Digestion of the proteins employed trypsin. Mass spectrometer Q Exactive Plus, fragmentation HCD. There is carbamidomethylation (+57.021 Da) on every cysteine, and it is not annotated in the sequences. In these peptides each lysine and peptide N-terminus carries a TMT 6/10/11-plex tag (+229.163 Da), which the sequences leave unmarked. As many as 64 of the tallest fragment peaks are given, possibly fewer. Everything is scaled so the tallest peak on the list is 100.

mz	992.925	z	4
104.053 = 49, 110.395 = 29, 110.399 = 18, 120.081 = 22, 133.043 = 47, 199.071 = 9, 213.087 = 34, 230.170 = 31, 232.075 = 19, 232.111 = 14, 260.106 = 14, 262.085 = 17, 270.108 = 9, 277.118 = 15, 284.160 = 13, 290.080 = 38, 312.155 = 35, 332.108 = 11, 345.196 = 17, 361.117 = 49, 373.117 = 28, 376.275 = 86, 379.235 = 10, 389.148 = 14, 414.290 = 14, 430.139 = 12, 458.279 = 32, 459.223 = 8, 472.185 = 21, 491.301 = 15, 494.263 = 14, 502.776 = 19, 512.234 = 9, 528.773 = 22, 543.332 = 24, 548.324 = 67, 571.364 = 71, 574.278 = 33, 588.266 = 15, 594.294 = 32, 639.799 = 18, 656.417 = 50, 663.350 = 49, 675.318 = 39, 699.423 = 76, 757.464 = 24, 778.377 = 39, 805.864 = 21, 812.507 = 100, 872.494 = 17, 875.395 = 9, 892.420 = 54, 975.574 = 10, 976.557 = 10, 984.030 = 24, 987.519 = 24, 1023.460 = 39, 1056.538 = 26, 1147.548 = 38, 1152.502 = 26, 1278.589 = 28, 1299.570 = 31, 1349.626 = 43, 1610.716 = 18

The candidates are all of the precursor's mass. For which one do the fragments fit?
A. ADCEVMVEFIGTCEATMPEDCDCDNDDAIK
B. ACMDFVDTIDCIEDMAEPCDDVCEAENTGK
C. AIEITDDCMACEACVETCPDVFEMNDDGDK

The answer is C, AIEITDDCMACEACVETCPDVFEMNDDGDK.

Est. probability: 99%
Peak identities:
- y1 +K, 376.275
- y2 +D, 491.301
- y3 +G, 548.324
- y4 +D, 663.350
- y5 +D, 778.377
- y6 +N, 892.420
- y7 +M, 1023.460
- y7(2+), 512.234
- y8 +E, 1152.502
- y9 +F, 1299.570
- y12 +PDV, 1610.716
- y12(2+), 805.864
- b2 +AI, 414.290
- b3 +E, 543.332
- b4 +I, 656.417
- b5 +T, 757.464
- b6 +D, 872.494
- b7 +D, 987.519
- b8 +C, 1147.548
- b9 +M, 1278.589
- b10 +A, 1349.626
- y6-NH3, 875.395
- int(PD), 213.087
- int(AC), 232.075
- int(CV-CO), 232.111
- int(CV), 260.106
- int(TC), 262.085
- int(FE), 277.118
- int(CE), 290.080
- int(PDV), 312.155
- int(TDD), 332.108
- int(ACE), 361.117
- int(CPD), 373.117
- int(CVE), 389.148
- int(PDVF), 459.223
- int(CPDV), 472.185
- int(PDVFE), 588.266
- M immonium, 104.053
- F immonium, 120.081
- C(cam) immonium, 133.043
- cleaved tag, 230.170